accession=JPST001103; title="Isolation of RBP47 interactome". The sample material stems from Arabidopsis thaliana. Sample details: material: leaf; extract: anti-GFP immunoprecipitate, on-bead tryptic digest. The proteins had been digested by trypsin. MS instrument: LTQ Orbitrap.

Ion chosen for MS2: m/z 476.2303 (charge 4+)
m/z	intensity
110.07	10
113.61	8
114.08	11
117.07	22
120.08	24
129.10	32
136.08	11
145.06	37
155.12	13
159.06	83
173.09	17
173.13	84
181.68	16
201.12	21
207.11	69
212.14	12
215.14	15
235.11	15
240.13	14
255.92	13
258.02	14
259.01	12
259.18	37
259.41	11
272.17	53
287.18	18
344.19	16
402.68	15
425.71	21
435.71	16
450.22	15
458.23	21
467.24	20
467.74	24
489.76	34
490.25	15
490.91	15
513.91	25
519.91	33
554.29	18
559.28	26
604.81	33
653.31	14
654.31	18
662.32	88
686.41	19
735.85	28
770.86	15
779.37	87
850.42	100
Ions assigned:
ion	m/z
Imm-H	110.07
a2	117.07
Imm-F	120.08
b2	145.06
SI-CO internal	173.13
SI internal	201.12
SF-CO internal	207.11
SF internal	235.11
y2	272.17
y8++	425.71
y4	458.23
y9++	489.76
y13+++	490.91
y14+++	519.91
y10++	554.29
y5	559.28
y11++	604.81
y12-H2O++	653.31
y12++	662.32
y13++	735.85
y14-NH3++	770.86
y14++	779.37
y8	850.42
ID: SGSISFDTEKPGHTGEPR
Estimated confidence: firm, 99%
Mods: none | Chemical formula: C80H124N24O30 | Calculated mass: 1900.8915 Da | Intensity explained: 63% | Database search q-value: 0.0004 | Observed mass: 1900.892 Da | Order taken from the database: S1-G2, S3-I4, P11-H13, G15-E16, P17-R18